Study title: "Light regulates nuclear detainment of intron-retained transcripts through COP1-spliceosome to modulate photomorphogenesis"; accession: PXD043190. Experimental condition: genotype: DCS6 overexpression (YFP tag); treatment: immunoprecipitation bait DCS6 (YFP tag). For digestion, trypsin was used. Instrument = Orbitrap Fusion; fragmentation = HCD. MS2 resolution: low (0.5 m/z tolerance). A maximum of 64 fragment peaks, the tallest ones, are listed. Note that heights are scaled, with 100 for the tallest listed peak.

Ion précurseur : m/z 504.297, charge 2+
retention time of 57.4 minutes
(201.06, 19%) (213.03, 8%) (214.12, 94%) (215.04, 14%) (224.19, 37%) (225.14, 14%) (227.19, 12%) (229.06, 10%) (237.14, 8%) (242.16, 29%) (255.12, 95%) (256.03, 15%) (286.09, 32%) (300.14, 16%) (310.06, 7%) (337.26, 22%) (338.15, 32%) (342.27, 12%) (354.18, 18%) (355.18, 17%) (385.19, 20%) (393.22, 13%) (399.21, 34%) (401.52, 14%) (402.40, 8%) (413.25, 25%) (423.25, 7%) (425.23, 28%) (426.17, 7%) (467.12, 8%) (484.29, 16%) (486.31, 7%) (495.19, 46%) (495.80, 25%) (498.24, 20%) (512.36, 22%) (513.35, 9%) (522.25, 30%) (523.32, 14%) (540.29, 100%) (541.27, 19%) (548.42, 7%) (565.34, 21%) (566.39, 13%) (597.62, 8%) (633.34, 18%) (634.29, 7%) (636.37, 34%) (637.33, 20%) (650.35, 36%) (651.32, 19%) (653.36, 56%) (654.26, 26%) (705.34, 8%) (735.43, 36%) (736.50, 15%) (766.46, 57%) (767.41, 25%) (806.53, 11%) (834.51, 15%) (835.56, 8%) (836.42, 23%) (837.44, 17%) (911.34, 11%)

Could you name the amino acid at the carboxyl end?
Histidine, written H.

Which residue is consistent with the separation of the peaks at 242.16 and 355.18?
The two peaks differ by 113.02; this matches leucine or isoleucine (L/I), residue mass 113.08.

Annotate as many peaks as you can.
y2 +VH = 255.12, y3 +V = 354.18, y4 +A = 425.23, y5 +D = 540.29, y6 +I = 653.36, y7 +L = 766.46, b2 +QI = 242.16, b3 +L = 355.18, y2-H2O = 237.14, b2-H2O = 224.19, b3-H2O = 337.26, b3-NH3 = 338.15, b5-H2O = 565.34, b6-H2O = 636.37, b7-H2O = 735.43, b8-H2O = 834.51, a2 = 214.12, p-H2O²⁺ = 495.19, y4+i = 426.17, y5+i = 541.27, y6+i = 654.26, b7-H2O+i = 736.50, y7+i = 767.41

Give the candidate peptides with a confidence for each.
QILIDAVVH (99%)

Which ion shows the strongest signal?
m/z 540.29 is labelled y5, which refers to the last 5 residues (DAVVH), charge 1+.